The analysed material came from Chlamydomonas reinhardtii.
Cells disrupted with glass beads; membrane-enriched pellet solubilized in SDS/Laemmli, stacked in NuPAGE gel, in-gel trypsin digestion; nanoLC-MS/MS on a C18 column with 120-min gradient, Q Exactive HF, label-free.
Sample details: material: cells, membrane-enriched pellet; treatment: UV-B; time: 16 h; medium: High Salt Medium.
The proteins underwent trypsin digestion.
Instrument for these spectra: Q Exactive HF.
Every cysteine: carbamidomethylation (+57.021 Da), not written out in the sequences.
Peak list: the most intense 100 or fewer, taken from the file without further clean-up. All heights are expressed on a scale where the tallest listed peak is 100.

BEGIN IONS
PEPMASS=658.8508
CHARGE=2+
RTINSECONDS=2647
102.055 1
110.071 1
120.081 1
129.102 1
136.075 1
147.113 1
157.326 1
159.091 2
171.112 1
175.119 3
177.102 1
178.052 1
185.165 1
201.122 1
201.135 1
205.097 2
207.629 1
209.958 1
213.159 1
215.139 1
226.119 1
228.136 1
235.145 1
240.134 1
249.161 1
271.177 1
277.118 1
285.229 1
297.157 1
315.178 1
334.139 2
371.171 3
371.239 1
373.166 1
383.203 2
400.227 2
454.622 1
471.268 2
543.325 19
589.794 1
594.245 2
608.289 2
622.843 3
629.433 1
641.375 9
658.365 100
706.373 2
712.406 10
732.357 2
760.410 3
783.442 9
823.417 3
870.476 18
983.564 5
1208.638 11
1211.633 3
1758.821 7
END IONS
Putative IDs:
1) GFELSAAGLAPQR (confidence 99%)
PTMs: none; Elemental formula: C58H93N17O18; Precursor error: -1.1 ppm; Matched intensity: 28%; Bonds covered: 9 of 12; Taxon: Chlamydomonas reinhardtii
Peak labels:
mz,ion
870.476,y9
712.406,y7
783.442,y8
641.375,y6
983.564,y10
175.119,y1
400.227,y3
471.268,y4
383.203,y3-NH3
334.139,b3
205.097,b2
177.102,a2
120.081,imm(F)
201.122,LS internal
297.157,APQ internal
226.119,PQ internal
277.118,FE internal
171.112,GL internal
102.055,imm(E)